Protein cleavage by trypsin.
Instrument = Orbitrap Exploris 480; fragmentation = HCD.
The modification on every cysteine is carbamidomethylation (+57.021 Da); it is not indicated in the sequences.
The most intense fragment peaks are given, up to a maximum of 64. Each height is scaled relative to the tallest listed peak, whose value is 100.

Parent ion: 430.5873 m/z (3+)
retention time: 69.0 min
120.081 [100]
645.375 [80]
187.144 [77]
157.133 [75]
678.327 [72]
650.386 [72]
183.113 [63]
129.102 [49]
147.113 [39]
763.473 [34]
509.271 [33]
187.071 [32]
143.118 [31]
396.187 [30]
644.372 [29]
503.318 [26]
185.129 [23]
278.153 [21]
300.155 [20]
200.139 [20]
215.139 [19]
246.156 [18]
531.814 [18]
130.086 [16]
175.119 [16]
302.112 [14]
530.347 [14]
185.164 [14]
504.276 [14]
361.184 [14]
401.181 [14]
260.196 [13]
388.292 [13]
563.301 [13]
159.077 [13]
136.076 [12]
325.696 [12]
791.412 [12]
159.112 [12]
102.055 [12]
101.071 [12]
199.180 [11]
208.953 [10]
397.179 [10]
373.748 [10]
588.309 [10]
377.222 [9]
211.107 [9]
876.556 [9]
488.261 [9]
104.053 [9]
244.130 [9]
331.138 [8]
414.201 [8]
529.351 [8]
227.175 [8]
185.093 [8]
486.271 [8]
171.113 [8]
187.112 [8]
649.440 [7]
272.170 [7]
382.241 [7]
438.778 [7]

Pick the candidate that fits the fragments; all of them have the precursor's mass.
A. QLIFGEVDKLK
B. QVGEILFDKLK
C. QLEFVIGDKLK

It's B: QVGEILFDKLK. Matched b and y ions stand at 4 for A, 12 for B and 4 for C.

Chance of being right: 0.99
Labelled peaks:
- 101.071: a1
- 102.055: immonium E
- 120.081: immonium F
- 129.102: y1-H2O
- 130.086: y1-NH3
- 147.113: y1
- 200.139: a2
- 211.107: b2-NH3
- 260.196: y2
- 300.155: int. GEI
- 325.696: y5^2+
- 382.241: y6^2+
- 388.292: y3
- 396.187: b4-H2O
- 414.201: b4
- 438.778: y7^2+
- 503.318: y4
- 509.271: b5-H2O
- 531.814: y9^2+
- 645.375: precursor^2+
- 650.386: y5
- 763.473: y6
- 876.556: y7